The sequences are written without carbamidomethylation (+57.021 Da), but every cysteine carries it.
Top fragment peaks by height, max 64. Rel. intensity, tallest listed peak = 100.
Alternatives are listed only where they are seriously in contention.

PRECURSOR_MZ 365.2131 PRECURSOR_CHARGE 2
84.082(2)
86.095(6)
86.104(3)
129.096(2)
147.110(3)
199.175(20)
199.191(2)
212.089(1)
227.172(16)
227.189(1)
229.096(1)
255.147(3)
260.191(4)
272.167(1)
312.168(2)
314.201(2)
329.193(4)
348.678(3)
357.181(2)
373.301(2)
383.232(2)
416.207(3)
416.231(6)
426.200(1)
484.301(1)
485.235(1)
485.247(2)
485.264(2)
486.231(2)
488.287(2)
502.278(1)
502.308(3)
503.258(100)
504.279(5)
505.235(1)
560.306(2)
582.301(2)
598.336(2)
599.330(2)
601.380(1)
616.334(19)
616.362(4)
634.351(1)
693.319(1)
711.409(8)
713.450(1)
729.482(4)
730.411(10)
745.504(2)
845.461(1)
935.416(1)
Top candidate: LLSSGPR
Assignment confidence: almost certain
Theoretical neutral mass: 728.4181 Da
Precursor error: -8.8 ppm
Share of listed intensity explained: 67%
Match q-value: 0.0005
Source protein: Aspartate ammonia-lyase (aspA, P56149)
Species: Helicobacter pylori
Observed mass: 728.412 Da
Order not fixed by the main ion series: P6-R7
Assignments:
84.082(2) = ?
86.095(6) = imm. L/I
86.104(3) = ?
129.096(2) = ?
147.110(3) = ?
199.175(20) = a2
199.191(2) = ?
212.089(1) = ?
227.172(16) = b2
227.189(1) = ?
229.096(1) = ?
255.147(3) = y2-NH3
260.191(4) = ?
272.167(1) = y2
312.168(2) = y3-NH3
314.201(2) = b3
329.193(4) = y3
348.678(3) = ?
357.181(2) = ?
373.301(2) = ?
383.232(2) = b4-H2O
416.207(3) = ?
416.231(6) = y4
426.200(1) = ?
484.301(1) = ?
485.235(1) = ?
485.247(2) = y5-H2O
485.264(2) = ?
486.231(2) = y5-NH3
488.287(2) = ?
502.278(1) = ?
502.308(3) = ?
503.258(100) = y5
504.279(5) = ?
505.235(1) = ?
560.306(2) = ?
582.301(2) = ?
598.336(2) = y6-H2O
599.330(2) = ?
601.380(1) = ?
616.334(19) = y6
616.362(4) = ?
634.351(1) = ?
693.319(1) = ?
711.409(8) = ?
713.450(1) = ?
729.482(4) = ?
730.411(10) = ?
745.504(2) = ?
845.461(1) = ?
935.416(1) = ?

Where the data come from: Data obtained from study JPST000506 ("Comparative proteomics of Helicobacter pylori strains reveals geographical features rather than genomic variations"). Sample conditions: organism: Helicobacter pylori. The protease here was trypsin.